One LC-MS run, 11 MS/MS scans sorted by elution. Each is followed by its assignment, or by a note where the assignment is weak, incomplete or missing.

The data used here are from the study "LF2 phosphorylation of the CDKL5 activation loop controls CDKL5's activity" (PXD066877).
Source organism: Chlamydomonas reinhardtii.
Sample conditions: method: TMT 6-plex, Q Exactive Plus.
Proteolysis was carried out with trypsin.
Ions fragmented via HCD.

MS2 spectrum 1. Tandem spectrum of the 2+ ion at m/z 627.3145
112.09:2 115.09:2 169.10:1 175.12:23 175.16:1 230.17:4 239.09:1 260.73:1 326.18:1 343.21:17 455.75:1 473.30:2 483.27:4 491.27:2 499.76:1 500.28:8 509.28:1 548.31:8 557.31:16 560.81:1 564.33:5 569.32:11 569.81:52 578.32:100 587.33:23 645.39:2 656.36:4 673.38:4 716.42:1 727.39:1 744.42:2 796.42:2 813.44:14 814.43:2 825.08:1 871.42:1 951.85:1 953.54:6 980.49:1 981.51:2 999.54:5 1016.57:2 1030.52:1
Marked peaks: R-NH3 immonium (112.09) | internal-PA (169.10) | y1 (175.12) | whole tag (230.17) | y3-NH3 (326.18) | y3 (343.21) | b7-H3PO4^2 (455.75) | b2 (473.30) | y5-H3PO4 (483.27) | b8-H3PO4^2 (491.27) | precursor-H3PO4^2 (578.32) | a4 (645.39) | b4-NH3 (656.36) | b4 (673.38) | a5 (716.42) | b5-NH3 (727.39) | b5 (744.42) | b6-H3PO4 (813.44)
Putative peptide: (tmt)-SRAEAS(ph)PAR, probability 95%
PTMs: a TMT 6/10/11-plex tag on the N-terminus and phosphorylation on S6 | Monoisotopic mass: 1252.6128 Da | Explained intensity: 54% | Source protein: TRAF3-interacting protein 1 (CHLRE_11g467739v5, A8JBY2) | Precursor neutral mass: 1252.614 Da | Residues whose order the peaks leave open: S1-R2, A3-E4, P7-A8

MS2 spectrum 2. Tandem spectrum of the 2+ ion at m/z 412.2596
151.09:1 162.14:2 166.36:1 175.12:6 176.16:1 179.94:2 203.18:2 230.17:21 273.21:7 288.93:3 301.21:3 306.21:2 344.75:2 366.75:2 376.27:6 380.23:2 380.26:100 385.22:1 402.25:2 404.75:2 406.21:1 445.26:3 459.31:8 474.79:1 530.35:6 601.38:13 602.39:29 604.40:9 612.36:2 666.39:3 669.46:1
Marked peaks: none
Putative peptide: not identified
Precursor neutral mass: 822.505 Da

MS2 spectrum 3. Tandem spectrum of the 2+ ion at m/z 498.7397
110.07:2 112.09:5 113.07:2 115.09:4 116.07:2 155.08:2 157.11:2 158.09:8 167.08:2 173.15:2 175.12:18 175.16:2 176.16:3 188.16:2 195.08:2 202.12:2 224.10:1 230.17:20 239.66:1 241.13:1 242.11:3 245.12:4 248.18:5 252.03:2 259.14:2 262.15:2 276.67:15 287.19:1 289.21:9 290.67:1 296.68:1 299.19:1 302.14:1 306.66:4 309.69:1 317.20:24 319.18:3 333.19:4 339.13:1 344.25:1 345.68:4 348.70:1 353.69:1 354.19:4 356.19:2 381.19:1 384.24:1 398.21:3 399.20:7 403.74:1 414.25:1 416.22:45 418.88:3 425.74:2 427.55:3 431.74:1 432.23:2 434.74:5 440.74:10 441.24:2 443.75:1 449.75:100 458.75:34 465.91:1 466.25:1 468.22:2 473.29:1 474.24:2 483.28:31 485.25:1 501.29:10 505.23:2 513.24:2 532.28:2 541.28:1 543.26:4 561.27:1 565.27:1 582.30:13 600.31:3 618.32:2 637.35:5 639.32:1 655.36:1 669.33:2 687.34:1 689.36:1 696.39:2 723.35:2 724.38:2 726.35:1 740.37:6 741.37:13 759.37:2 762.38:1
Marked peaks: R-NH3 immonium (112.09) | internal-PG (155.08) | y1-H2O (157.11) | y1-NH3 (158.09) | y1 (175.12) | internal-PGS-H2O (224.10) | whole tag (230.17) | internal-PGS (242.11) | y2-NH3 (245.12) | y2 (262.15) | a1 (289.21) | y3-NH3 (302.14) | b1 (317.20) | y4-H2O (398.21) | y4-NH3 (399.20) | b2 (414.25) | y4 (416.22) | precursor-H3PO4^2 (449.75) | b3-H3PO4 (483.28) | y5-H3PO4 (485.25) | y6-H3PO4 (582.30) | b5-H3PO4 (637.35) | b6-H3PO4 (724.38)
Putative peptide: (tmt)-SPS(ph)PGSR, probability 95%
PTMs: a TMT 6/10/11-plex tag on the N-terminus and phosphorylation on S3 | Monoisotopic mass: 995.4640 Da | Explained intensity: 58% | Source protein: Uncharacterized protein (CHLRE_12g555950v5, A0A2K3D5V4) | Precursor neutral mass: 995.465 Da | Residues whose order the peaks leave open: P4-G5

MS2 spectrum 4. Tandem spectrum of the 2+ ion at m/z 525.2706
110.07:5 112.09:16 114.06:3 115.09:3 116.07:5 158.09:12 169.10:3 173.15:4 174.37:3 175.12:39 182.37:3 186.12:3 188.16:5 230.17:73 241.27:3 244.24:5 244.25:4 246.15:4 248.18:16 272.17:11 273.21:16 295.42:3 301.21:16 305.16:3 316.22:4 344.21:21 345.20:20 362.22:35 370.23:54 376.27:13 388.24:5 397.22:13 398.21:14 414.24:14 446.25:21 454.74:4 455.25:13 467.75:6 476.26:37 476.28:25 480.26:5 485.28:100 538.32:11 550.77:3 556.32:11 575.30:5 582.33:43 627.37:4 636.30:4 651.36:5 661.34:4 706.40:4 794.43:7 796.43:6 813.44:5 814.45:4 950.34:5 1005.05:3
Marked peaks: R-NH3 immonium (112.09) | y1-NH3 (158.09) | internal-PA (169.10) | y1 (175.12) | whole tag (230.17) | y2 (246.15) | a1 (273.21) | b1 (301.21) | b2-H3PO4 (370.23) | y4-NH3 (397.22) | y4 (414.24) | precursor-H3PO4^2 (476.28) | y5 (485.28) | b4-H3PO4 (538.32) | y6 (582.33) | y7-H3PO4 (651.36) | b6-H3PO4 (706.40)
Putative peptide: (tmt)-AS(ph)PAPAAR, probability 95%
PTMs: a TMT 6/10/11-plex tag on the N-terminus and phosphorylation on S2 | Monoisotopic mass: 1048.5269 Da | Explained intensity: 57% | Source protein: Uncharacterized protein (CHLRE_14g622901v5, A0A2K3CY45) | Precursor neutral mass: 1048.527 Da | Residues whose order the peaks leave open: P5-A6

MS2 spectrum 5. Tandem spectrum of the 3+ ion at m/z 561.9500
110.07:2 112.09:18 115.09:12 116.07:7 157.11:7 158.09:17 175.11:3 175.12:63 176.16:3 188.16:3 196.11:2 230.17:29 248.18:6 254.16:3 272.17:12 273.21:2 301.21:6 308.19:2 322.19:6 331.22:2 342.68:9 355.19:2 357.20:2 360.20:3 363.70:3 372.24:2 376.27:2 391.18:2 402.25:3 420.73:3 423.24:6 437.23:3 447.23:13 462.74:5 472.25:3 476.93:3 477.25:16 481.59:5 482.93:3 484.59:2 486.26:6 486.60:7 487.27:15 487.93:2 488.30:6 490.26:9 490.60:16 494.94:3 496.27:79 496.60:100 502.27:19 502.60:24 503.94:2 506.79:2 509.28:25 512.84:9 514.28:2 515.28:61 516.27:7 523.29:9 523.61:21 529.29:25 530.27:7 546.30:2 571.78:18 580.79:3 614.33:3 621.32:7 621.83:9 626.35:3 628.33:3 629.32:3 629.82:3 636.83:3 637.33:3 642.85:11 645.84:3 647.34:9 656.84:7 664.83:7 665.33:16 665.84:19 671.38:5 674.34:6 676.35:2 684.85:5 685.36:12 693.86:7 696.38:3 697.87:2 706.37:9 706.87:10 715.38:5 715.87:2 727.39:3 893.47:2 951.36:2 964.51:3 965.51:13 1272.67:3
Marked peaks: R-NH3 immonium (112.09) | y1-H2O (157.11) | y1-NH3 (158.09) | y1 (175.12) | whole tag (230.17) | a1 (273.21) | b1 (301.21) | b4^2 (322.19) | y2 (331.22) | y6-H3PO4^2 (357.20) | b5-H2O^2 (363.70) | b2 (372.24) | b6^2 (437.23) | y8-H3PO4^2 (472.25) | b3 (487.27) | precursor-H3PO4^3 (529.29) | b8^2 (530.27) | b9-H3PO4^2 (571.78) | b4-NH3 (626.35) | b10-H3PO4^2 (628.33) | b11-H3PO4^2 (706.37) | b11-H3PO4^2 iso1 (706.87) | b5-NH3 (727.39)
Putative peptide: (tmt)-AADRTEGET(ph)LRR, probability 95%
PTMs: a TMT 6/10/11-plex tag on the N-terminus and phosphorylation on T9 | Monoisotopic mass: 1682.8304 Da | Explained intensity: 26% | Source protein: Trichohyalin-plectin-homology domain-containing protein (CHLRE_02g078550v5, A0A2K3E0E3) | Precursor neutral mass: 1682.828 Da | Residues whose order the peaks leave open: T5-E6, G7-E8, T9-L10

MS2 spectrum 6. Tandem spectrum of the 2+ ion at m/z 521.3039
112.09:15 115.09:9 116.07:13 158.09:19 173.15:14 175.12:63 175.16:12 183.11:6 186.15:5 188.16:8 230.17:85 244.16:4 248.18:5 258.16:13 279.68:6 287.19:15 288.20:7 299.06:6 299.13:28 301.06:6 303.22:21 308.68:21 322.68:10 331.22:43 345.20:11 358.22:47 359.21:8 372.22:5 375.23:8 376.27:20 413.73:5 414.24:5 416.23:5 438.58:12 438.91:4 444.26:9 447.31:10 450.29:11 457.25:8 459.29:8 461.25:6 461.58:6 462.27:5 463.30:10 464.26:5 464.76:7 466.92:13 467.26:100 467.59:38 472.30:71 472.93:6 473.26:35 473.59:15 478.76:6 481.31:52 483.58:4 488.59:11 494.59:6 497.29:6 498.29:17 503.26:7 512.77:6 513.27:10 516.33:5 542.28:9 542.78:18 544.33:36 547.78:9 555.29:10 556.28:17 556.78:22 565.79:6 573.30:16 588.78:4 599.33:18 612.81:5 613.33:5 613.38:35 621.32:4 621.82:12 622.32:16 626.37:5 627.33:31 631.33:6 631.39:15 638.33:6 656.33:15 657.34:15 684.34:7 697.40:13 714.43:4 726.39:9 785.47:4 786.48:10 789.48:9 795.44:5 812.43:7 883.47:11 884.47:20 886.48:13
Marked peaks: none
Putative peptide: unassigned
Precursor neutral mass: 1040.593 Da

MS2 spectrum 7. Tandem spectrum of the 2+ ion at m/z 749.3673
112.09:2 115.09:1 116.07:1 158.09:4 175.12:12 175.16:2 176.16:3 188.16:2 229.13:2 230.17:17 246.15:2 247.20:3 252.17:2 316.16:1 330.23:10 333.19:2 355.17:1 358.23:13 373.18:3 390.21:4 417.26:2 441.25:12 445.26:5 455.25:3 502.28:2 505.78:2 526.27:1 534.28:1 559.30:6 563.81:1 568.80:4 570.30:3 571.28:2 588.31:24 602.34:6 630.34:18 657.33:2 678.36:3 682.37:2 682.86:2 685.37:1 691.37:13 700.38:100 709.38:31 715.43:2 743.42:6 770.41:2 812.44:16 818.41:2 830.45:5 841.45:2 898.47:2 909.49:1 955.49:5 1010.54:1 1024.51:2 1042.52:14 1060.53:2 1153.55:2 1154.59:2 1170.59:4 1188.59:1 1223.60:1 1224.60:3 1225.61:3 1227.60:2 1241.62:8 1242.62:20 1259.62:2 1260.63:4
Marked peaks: R-NH3 immonium (112.09) | y1-NH3 (158.09) | y1 (175.12) | y2-NH3 (229.13) | whole tag (230.17) | y2 (246.15) | y3-NH3 (316.16) | a1 (330.23) | y3 (333.19) | b1 (358.23) | y4-NH3 (373.18) | y4 (390.21) | a2 (417.26) | b2 (445.26) | b3 (502.28) | b4 (559.30) | y6-H2O (570.30) | y6-NH3 (571.28) | y6 (588.31) | a5 (602.34) | b5 (630.34) | y7-H3PO4 (657.33) | precursor-H3PO4^2 (700.38) | a6 (715.43) | b6 (743.42) | y8-H3PO4 (770.41) | b7-H3PO4 (812.44) | y9-H3PO4 (841.45) | y10-H3PO4 (898.47) | b8-H3PO4 (909.49) | y11-H3PO4 (955.49) | b9-H3PO4 (1010.54) | y12-H3PO4 (1042.52) | b11-H3PO4 (1154.59)
Putative peptide: (tmt)-QSGGAIS(ph)PTGSAR, probability 99%
PTMs: a TMT 6/10/11-plex tag on the N-terminus and phosphorylation on S7 | Monoisotopic mass: 1496.7187 Da | Explained intensity: 66% | Source protein: Uncharacterized protein (CHLRE_16g669750v5, A0A2K3CUA6) | Precursor neutral mass: 1496.720 Da | Residues whose order the peaks leave open: P8-T9

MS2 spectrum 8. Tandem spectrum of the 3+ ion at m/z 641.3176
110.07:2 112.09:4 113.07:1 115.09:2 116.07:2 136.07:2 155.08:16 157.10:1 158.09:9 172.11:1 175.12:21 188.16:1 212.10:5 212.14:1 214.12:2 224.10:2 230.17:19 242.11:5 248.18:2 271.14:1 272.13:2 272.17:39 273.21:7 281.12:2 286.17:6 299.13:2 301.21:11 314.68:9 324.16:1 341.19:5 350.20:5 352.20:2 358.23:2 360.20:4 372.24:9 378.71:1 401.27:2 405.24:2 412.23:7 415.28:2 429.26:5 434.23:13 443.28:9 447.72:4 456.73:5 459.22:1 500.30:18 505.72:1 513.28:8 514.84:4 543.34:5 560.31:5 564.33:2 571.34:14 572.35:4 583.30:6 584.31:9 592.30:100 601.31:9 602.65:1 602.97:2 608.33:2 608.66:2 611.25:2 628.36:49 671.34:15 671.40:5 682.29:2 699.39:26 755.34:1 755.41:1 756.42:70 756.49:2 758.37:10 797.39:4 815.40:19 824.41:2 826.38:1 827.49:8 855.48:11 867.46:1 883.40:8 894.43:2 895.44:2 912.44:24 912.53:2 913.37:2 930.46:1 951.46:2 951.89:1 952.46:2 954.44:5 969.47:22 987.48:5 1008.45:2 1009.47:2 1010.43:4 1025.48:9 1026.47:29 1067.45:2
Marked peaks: R-NH3 immonium (112.09) | internal-GP (155.08) | internal-GV (157.10) | y1-NH3 (158.09) | y1 (175.12) | internal-GPG (212.10) | internal-GVG (214.12) | internal-PGS-H2O (224.10) | whole tag (230.17) | internal-PGS (242.11) | internal-AAGA (271.14) | y2 (272.17) | a1 (273.21) | internal-GPGS (299.13) | b1 (301.21) | y3-H3PO4 (341.19) | b2 (372.24) | y4-H3PO4 (412.23) | a3 (415.28) | b3 (443.28) | y10-H3PO4^2 (456.73) | b4 (500.30) | y10^2 (505.72) | y5-H3PO4 (513.28) | a5 (543.34) | b5 (571.34) | y6-H3PO4 (584.31) | precursor-H3PO4^3 (608.66) | y5 (611.25) | b6 (628.36) | y7-H3PO4 (671.34) | a7 (671.40) | y6 (682.29) | b7 (699.39) | b8 (756.42) | y8-H3PO4 (758.37) | y9-H3PO4 (815.40) | a9 (827.49) | b9 (855.48) | y10-H3PO4 (912.44) | y9 (913.37) | y11-H3PO4 (969.47) | y10 (1010.43) | y11 (1067.45)
Putative peptide: (tmt)-AAAGAGAGVGPGSSATAS(ph)PR, probability 99%
PTMs: a TMT 6/10/11-plex tag on the N-terminus and phosphorylation on S18 | Monoisotopic mass: 1920.9258 Da | Explained intensity: 63% | Source protein: Phospholipid-transporting ATPase (CHLRE_12g536050v5, A0A2K3D566) | Precursor neutral mass: 1920.931 Da | Residues whose order the peaks leave open: G12-S14, T16-S18

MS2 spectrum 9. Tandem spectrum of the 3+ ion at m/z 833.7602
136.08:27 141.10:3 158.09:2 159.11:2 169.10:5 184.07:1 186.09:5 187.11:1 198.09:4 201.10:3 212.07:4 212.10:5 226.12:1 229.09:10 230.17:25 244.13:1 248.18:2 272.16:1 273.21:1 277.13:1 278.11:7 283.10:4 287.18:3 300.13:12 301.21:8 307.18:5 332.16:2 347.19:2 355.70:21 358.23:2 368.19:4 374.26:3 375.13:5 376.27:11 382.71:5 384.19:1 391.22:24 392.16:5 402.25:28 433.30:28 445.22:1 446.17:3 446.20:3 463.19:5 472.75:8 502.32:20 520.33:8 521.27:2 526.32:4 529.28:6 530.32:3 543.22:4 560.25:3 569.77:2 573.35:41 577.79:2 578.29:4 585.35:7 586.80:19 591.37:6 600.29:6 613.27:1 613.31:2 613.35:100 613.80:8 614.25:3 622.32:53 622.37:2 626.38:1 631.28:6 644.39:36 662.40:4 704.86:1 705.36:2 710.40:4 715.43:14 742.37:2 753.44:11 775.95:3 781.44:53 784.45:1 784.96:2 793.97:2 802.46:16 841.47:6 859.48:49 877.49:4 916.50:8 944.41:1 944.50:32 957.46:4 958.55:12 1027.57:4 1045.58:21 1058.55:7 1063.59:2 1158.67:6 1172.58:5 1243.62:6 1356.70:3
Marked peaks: Y immonium (136.08) | internal-PA-CO (141.10) | internal-NA-CO (158.09) | internal-SV-CO (159.11) | internal-PA (169.10) | internal-NA (186.09) | internal-SV (187.11) | internal-NN-CO (201.10) | internal-PN (212.10) | internal-SVG-H2O (226.12) | internal-NN (229.09) | whole tag (230.17) | internal-SVG (244.13) | internal-ALS (272.16) | a1 (273.21) | internal-YN (278.11) | y4-H3PO4^2 (287.18) | internal-NNA (300.13) | b1 (301.21) | internal-PAY (332.16) | a2 (374.26) | y1 (376.27) | internal-YNN (392.16) | b2 (402.25) | y2 (433.30) | internal-NPAY (446.20) | internal-AYNN (463.19) | y3-H3PO4 (502.32) | internal-PAYNN (560.25) | y4-H3PO4 (573.35) | a4 (585.35) | y3 (600.29) | b4 (613.35) | internal-PAYNNA (631.28) | y5-H3PO4 (644.39) | b5 (710.40) | y6-H3PO4 (715.43) | y5 (742.37) | a6 (753.44) | b6 (781.44) | y7-H3PO4 (802.46) | y8-H3PO4 (859.48) | a7 (916.50) | b7 (944.50) | y8 (957.46) | y9-H3PO4 (958.55) | y10-H3PO4 (1045.58) | b8 (1058.55) | y11-H3PO4 (1158.67) | b9 (1172.58) | b10 (1243.62) | b11 (1356.70)
Putative peptide: (tmt)-ATPNPAYNNALSVGSAAAS(ph)GK(tmt), probability 99%
PTMs: a TMT 6/10/11-plex tag on the N-terminus, phosphorylation on S19 and a TMT 6/10/11-plex tag on K21 | Monoisotopic mass: 2498.2572 Da | Explained intensity: 73% | Source protein: Uncharacterized protein (CHLRE_11g477100v5, A0A2K3D8F0) | Precursor neutral mass: 2498.259 Da | Residues whose order the peaks leave open: P3-N4, S12-V13, G14-A16

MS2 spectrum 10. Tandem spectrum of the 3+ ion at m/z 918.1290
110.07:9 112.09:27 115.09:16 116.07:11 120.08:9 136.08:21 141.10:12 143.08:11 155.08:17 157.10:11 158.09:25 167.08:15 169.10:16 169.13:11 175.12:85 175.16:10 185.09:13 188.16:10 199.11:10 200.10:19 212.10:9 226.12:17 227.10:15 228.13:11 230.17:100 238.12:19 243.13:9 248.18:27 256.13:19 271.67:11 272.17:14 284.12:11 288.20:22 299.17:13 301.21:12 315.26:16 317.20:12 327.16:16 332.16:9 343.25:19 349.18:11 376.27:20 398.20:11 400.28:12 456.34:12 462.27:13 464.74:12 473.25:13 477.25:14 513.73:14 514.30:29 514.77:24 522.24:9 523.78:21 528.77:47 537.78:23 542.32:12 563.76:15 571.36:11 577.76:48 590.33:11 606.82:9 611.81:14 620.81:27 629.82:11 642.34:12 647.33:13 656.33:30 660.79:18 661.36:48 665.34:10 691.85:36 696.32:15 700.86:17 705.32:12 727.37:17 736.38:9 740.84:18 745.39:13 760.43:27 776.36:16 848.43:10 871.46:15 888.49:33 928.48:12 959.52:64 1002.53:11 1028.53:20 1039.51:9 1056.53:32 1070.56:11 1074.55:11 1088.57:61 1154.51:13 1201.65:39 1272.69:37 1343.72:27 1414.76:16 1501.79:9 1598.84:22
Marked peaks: R-NH3 immonium (112.09) | internal-AA-CO (115.09) | internal-AA (143.08) | internal-PS-CO (157.10) | y1-NH3 (158.09) | internal-PS-H2O (167.08) | y1 (175.12) | internal-PS (185.09) | internal-AQ (200.10) | internal-QP (226.12) | internal-QV (228.13) | whole tag (230.17) | internal-PSA-H2O (238.12) | internal-LE (243.13) | internal-PSA (256.13) | b3-H3PO4^2 (271.67) | internal-AQV (299.17) | b1 (317.20) | internal-PSAA (327.16) | y3-NH3 (332.16) | y3 (349.18) | internal-PSAAA (398.20) | y4 (462.27) | b8-H3PO4^2 (464.74) | b8^2 (513.73) | b9-H3PO4^2 (528.77) | b3-H3PO4 (542.32) | b9^2 (577.76) | y5 (590.33) | b11-H3PO4^2 (620.81) | b12-H3PO4^2 (656.33) | b11-H2O^2 (660.79) | y6 (661.36) | b13-H3PO4^2 (691.85) | b12-H2O^2 (696.32) | b12^2 (705.32) | b14-H3PO4^2 (727.37) | b13^2 (740.84) | y7 (760.43) | b14^2 (776.36) | b16-H3PO4^2 (848.43) | b7-H3PO4 (871.46) | y8 (888.49) | b8-H3PO4 (928.48) | y9 (959.52) | b9-H3PO4 (1056.53) | y10-H2O (1070.56) | y10 (1088.57) | b9 (1154.51) | y11 (1201.65) | y12 (1272.69) | y13 (1343.72) | y14 (1414.76) | y15 (1501.79) | y16 (1598.84)
Putative peptide: (tmt)-SRS(ph)QSGGGQPSAAALEAQVAQLSSR, probability 85% / (tmt)-S(ph)RSQSGGGQPSAAALEAQVAQLSSR, probability 5% / (tmt)-SRSQS(ph)GGGQPSAAALEAQVAQLSSR, probability 5%
The peaks do not settle the modification site.
PTMs: a TMT 6/10/11-plex tag on the N-terminus and phosphorylation on S3 | Monoisotopic mass: 2751.3504 Da | Explained intensity: 67% | Source protein: Importin subunit alpha (CHLRE_02g094350v5, A0A2K3E1G3) | Precursor neutral mass: 2751.365 Da | Residues whose order the peaks leave open: R2-G8

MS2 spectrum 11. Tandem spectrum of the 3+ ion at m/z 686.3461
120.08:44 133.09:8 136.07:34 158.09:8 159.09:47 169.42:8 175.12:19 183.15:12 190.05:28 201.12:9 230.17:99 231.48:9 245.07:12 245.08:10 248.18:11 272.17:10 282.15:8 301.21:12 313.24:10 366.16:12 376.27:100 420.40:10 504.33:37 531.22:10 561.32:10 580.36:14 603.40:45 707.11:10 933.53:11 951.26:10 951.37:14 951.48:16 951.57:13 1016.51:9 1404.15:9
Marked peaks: none
Putative peptide: none found
Precursor neutral mass: 2056.016 Da